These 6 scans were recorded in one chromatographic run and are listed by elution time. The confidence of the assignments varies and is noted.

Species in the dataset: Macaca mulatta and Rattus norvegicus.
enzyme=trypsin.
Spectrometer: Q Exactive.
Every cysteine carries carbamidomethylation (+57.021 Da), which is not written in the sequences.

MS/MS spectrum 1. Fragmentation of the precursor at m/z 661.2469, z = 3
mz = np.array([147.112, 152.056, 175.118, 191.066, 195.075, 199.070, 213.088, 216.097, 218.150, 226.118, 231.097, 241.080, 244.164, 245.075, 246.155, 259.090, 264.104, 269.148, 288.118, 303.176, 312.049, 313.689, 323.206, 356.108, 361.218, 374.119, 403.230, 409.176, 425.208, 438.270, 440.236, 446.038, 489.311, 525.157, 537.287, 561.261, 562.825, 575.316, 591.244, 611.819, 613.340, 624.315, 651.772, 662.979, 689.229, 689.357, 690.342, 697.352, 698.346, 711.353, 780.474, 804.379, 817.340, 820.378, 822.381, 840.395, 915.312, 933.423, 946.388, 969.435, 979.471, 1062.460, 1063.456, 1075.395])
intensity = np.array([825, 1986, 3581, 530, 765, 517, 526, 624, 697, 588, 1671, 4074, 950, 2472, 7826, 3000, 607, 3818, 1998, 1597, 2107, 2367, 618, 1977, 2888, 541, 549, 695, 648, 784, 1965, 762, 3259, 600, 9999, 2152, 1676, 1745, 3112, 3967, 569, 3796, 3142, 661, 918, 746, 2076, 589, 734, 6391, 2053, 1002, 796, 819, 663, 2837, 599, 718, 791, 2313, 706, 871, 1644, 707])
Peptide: VSEHS[+79.9663]S[+79.9663]PEEESSPHQR
Match confidence: 60%
Close rivals: VS[+79.9663]EHSS[+79.9663]PEEESSPHQR 30%; VS[+79.9663]EHS[+79.9663]SPEEESSPHQR 10%
Localization is not certain.
Identified fragments for the first candidate: 175.12 y1 +R, 303.18 y2 +Q, 440.24 y3 +H, 537.29 y4 +P, 269.15 y4^2, 624.32 y5 +S, 711.35 y6 +S, 840.40 y7 +E, 969.44 y8 +E, 822.38 y7-18, 689.23 b6-98, 915.31 b8-98

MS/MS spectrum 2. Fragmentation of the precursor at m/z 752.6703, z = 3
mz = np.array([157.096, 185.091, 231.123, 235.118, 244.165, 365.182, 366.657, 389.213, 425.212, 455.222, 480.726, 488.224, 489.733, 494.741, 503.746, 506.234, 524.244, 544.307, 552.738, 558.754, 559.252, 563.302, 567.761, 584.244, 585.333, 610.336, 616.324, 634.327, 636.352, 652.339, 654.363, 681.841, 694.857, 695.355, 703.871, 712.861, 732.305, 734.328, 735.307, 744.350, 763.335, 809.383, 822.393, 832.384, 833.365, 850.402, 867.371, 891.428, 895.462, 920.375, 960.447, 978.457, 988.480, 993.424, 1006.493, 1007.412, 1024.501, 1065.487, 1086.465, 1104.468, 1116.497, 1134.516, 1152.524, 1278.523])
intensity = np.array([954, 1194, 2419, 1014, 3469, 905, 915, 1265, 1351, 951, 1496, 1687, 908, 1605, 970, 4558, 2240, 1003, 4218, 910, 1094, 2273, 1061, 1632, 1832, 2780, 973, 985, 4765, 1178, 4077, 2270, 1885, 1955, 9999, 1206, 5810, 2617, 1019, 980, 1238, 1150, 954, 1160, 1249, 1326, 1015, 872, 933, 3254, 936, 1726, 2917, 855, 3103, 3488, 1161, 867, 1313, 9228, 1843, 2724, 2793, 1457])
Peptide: EEKHPASAQSSPSSTPHSS[+79.9663]PK
Match confidence: 85%
Close rivals: EEKHPASAQSSPSSTPHS[+79.9663]SPK 10%
Localization is not certain.
Identified fragments for the first candidate: 244.17 y2 +PK, 732.31 y6, 366.66 y6^2, 1007.41 y9 +SST, 1104.47 y10 +P, 552.74 y10^2, 1278.52 y12 +SS, 524.24 b4, 850.40 b8, 978.46 b9 +Q, 489.73 b9^2, 1065.49 b10 +S, 1152.52 b11 +S, 157.10 y3-98^2, 634.33 y6-98, 455.22 y9-98^2, 1006.49 y10-98, 1086.47 y10-18, 503.75 y10-98^2, 185.09 b3-18^2, 506.23 b4-18, 832.38 b8-18, 960.45 b9-18, 480.73 b9-18^2, 1134.52 b11-18, 567.76 b11-18^2, 235.12 int. HP

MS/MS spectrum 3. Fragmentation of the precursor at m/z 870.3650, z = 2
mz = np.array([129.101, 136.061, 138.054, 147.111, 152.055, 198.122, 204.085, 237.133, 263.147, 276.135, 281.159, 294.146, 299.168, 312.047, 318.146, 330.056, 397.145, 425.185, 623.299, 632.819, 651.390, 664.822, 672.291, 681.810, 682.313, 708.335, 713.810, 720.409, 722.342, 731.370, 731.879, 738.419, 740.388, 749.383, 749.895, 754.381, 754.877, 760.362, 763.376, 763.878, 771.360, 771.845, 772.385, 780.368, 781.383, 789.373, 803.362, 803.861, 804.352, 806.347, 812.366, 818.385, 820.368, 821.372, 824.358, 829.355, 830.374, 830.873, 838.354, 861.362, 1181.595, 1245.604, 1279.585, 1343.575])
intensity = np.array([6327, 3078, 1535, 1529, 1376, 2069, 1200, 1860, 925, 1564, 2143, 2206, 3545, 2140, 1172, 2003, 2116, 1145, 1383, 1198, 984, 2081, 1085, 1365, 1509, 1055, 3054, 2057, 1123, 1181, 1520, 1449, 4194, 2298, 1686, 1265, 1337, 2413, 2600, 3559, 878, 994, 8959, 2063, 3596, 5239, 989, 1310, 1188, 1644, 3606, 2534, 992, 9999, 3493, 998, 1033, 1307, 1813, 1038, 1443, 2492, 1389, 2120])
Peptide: KST[+79.9663]PVRS[+79.9663]PGGSTMM[+15.9949]K
Match confidence: 85%
Close rivals: KST[+79.9663]PVRSPGGS[+79.9663]TMM[+15.9949]K 5%
Localization is not certain.
Identified fragments for the first candidate: 147.11 y1 +K, 294.15 y2 +M[+15.9949], 425.19 y3 +M, 824.36 y8, 1343.58 y12, 672.29 y12^2, 397.15 b3 +KST[+79.9663], 129.10 y1-18, 276.14 y2-18, 760.36 y8-64, 806.35 y8-18, 1245.60 y12-98, 1279.59 y12-64, 623.30 y12-98^2, 713.81 y13-98^2, 198.12 b2-18, 299.17 b3-98, 651.39 b6-98, 818.39 b7-98, 821.37 precursor-98^2, 861.36 precursor-18^2

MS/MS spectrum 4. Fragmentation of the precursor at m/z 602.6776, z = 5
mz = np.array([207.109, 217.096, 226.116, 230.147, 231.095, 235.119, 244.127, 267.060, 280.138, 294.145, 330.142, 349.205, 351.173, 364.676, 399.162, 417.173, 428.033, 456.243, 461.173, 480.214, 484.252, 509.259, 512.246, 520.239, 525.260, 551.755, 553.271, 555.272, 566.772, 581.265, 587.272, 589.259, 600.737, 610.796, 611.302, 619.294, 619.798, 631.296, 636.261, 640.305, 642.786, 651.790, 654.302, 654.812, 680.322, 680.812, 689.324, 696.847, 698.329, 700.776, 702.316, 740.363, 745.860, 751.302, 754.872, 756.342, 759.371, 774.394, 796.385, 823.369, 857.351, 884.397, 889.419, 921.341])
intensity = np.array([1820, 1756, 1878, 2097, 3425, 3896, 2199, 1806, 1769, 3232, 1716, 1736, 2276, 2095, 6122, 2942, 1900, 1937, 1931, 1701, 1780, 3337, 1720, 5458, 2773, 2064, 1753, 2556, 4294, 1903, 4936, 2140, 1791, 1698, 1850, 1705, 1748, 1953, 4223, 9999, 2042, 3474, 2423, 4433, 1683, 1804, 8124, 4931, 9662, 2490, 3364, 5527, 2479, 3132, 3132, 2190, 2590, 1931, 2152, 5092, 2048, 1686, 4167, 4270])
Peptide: KDEGKAPHWTSASLTEAAAHPHS[+79.9663]PEM[+15.9949]K
Match confidence: 99%
Identified fragments: 294.15 y2 +M[+15.9949]K, 520.24 y4 +PE, 921.34 y7 +PHS[+79.9663], 461.17 y7^2, 600.74 y10^2 +AAH, 636.26 y11^2 +A, 700.78 y12^2 +E, 751.30 y13^2 +T, 244.13 b2 +KD, 525.26 b9^2, 619.29 b11^2 +TS, 654.81 b12^2 +A, 698.33 b13^2 +S, 754.87 b14^2 +L, 230.15 y2-64, 456.24 y4-64, 589.26 y5-98, 823.37 y7-98, 857.35 y7-64, 551.76 y10-98^2, 587.27 y11-98^2, 651.79 y12-98^2, 702.32 y13-98^2, 226.12 b2-18, 611.30 b6-18, 566.77 b10-18^2, 689.32 b13-18^2, 745.86 b14-18^2, 796.39 b15-18^2, 231.10 int. TE, 280.14 int. AAH, 351.17 int. AAAH, 619.80 b11^2 iso1

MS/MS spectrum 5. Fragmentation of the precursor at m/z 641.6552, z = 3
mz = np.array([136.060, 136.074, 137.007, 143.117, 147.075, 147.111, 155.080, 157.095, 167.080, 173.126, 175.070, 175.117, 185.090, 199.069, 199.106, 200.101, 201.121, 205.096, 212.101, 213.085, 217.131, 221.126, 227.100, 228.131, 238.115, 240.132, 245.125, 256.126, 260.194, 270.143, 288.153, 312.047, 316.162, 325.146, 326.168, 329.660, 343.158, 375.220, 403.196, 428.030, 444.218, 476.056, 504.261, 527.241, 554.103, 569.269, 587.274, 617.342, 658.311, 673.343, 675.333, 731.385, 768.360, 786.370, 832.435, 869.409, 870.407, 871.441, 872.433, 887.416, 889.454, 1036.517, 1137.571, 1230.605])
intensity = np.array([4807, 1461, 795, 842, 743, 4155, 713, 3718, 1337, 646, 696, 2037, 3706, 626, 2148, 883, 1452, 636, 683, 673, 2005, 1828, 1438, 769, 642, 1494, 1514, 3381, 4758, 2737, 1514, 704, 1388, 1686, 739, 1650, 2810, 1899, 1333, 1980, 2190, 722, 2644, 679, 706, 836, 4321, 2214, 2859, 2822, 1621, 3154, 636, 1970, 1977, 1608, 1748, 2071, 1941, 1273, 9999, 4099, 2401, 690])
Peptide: SPASPFAQTFGTNLEDIK
Match confidence: 98%
Identified fragments: 147.11 y1 +K, 260.19 y2 +I, 375.22 y3 +D, 504.26 y4 +E, 617.34 y5 +L, 731.39 y6 +N, 832.44 y7 +T, 889.45 y8 +G, 1036.52 y9 +F, 1137.57 y10 +T, 185.09 b2 +SP, 256.13 b3 +A, 343.16 b4 +S, 587.27 b6 +PF, 658.31 b7 +A, 786.37 b8 +Q, 887.42 b9 +T, 871.44 y8-18, 872.43 y8-17, 167.08 b2-18, 238.12 b3-18, 325.15 b4-18, 569.27 b6-18, 768.36 b8-18, 869.41 b9-18, 157.10 a2, 228.13 a3, 200.10 int. AQ, 205.10 int. FG, 217.13 int. PF-28, 245.13 int. PF, 316.16 int. PFA, 403.20 int. ASPF, 444.22 int. PFAQ, 870.41 b9-18 iso1

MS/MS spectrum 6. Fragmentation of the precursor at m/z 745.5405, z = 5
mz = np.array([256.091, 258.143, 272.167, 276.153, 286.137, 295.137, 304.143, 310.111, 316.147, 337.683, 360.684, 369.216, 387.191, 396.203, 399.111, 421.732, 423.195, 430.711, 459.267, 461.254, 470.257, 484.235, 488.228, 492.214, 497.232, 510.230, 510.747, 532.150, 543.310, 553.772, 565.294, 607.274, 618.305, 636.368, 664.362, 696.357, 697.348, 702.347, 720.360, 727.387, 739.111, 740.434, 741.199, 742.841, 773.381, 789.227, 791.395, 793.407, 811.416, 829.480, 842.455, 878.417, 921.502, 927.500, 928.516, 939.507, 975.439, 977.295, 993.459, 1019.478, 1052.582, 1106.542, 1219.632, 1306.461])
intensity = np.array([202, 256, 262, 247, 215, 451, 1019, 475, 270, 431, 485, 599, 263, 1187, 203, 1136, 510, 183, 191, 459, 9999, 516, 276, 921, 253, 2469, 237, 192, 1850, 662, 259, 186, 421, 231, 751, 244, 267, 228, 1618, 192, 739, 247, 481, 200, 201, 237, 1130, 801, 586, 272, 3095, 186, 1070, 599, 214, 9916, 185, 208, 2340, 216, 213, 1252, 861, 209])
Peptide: GHDLSPLASDILTNTSGSMDEGDDY[+79.9663]LPPTTPAVEK
Match confidence: 30%
Close rivals: GHDLSPLASDILTNTS[+79.9663]GSMDEGDDYLPPTTPAVEK 20%; GHDLSPLASDILTNTSGS[+79.9663]MDEGDDYLPPTTPAVEK 20%; GHDLSPLASDILTNT[+79.9663]SGSMDEGDDYLPPTTPAVEK 10%
Localization is not certain.
Identified fragments for the first candidate: 276.15 y2 +EK, 543.31 y5 +PAV, 842.46 y8 +PTT, 421.73 y8^2, 939.51 y9 +P, 470.26 y9^2, 1052.58 y10 +L, 310.11 b3 +GHD, 423.20 b4 +L, 510.23 b5 +S, 607.27 b6 +P, 304.14 b6^2, 720.36 b7 +L, 360.68 b7^2, 791.40 b8 +A, 396.20 b8^2, 993.46 b10 +SD, 497.23 b10^2, 1106.54 b11 +I, 553.77 b11^2, 1219.63 b12 +L, 258.14 y2-18, 727.39 y7-18, 921.50 y9-18, 461.25 y9-18^2, 492.21 b5-18, 295.14 b6-18^2, 702.35 b7-18, 773.38 b8-18, 430.71 b9-18^2, 975.44 b10-18, 488.23 b10-18^2, 316.15 int. DLS, 484.24 int. PLASD, 565.29 int. PPTTPA